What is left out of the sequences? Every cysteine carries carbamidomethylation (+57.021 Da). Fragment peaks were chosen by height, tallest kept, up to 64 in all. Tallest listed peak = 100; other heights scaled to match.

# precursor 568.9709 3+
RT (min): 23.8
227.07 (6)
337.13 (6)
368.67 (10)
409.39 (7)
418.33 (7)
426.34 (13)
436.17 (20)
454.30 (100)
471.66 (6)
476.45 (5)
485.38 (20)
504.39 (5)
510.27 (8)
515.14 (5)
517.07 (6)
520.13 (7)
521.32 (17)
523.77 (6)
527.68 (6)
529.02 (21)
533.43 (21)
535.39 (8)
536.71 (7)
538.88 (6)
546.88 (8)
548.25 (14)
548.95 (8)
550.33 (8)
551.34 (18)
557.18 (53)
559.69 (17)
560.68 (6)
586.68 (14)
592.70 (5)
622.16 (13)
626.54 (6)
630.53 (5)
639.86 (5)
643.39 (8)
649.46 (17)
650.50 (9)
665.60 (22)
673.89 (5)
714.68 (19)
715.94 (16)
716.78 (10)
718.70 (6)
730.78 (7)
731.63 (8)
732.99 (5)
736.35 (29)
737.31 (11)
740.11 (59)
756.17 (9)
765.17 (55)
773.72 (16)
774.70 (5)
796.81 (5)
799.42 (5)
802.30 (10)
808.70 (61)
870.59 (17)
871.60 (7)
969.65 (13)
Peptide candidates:
  LLLKDGTEVSQDKTSA 0.99
PTMs: none
Monoisotopic mass: 1703.8941 Da
Precursor error: -1.9 ppm
Matched intensity: 43%
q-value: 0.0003
Protein match: ATP-dependent Clp protease ATP-binding subunit ClpX (clpX, P50866)
Location: 405-420
Precursor neutral mass: 1703.891 Da
Ions assigned: y5 521.32; y6 649.46; y7 736.35; y8²⁺ 418.33; y10²⁺ 533.43; y14²⁺ 740.11; b8 870.59; b8²⁺ 436.17; b9 969.65; b9²⁺ 485.38; b10²⁺ 529.02; b13²⁺ 714.68; b14²⁺ 765.17; b15²⁺ 808.70; b14-H2O²⁺ 756.17; y7+i 737.31; b8+i 871.60

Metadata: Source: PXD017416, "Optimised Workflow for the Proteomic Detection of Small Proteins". The sample was prepared from Bacillus subtilis subsp. subtilis str. 168. Proteins were subjected to digestion with trypsin. Acquired with CID fragmentation. Fragment tolerance: 0.5 m/z.